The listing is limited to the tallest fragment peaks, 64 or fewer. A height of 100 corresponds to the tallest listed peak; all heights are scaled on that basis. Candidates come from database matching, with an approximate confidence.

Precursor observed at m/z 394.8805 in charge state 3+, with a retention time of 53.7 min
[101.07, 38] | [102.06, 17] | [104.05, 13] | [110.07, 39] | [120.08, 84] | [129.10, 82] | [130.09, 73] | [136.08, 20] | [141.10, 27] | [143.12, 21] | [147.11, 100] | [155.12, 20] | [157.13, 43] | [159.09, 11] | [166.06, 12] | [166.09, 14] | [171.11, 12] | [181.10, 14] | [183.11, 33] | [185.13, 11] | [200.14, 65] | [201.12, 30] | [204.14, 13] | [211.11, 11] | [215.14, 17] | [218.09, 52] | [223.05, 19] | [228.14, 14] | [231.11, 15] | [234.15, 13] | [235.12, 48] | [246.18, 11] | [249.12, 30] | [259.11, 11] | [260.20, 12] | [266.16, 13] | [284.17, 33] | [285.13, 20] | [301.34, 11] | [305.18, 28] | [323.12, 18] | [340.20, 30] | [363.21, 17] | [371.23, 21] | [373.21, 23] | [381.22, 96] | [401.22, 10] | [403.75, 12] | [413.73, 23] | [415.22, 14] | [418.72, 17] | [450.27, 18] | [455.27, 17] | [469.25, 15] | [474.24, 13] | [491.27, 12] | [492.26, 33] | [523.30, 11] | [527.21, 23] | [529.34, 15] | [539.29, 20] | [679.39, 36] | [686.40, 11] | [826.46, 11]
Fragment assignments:
147.11,y1+ +K
284.17,y2+ +H
381.22,y3+ +P
679.39,y6+ +GLQ
340.20,y6++
826.46,y7+ +F
413.73,y7++
228.14,b2+ +NL
129.10,y1-H2O+
130.09,y1-NH3+
266.16,y2-H2O+
363.21,y3-H2O+
491.27,y4-H2O+
492.26,y4-NH3+
469.25,y8-H2O++
211.11,b2-NH3+
200.14,a2+
101.07,immonium Q
102.06,immonium E
110.07,immonium H
120.08,immonium F
Proposed sequence: NLEFGLQPHK, almost certain, 99%
Elemental formula: C54H83N15O15; Share of listed intensity explained: 51%; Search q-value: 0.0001; Order not fixed by the main ion series: N1-L2, G5-Q7

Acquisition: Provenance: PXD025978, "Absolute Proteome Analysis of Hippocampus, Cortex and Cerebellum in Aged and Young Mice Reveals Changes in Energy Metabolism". Sample species: Mus musculus. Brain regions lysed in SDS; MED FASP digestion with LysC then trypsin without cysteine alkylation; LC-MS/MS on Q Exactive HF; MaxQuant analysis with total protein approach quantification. Proteolytic enzyme: trypsin. The instrument was Q Exactive HF, and the fragmentation method was HCD.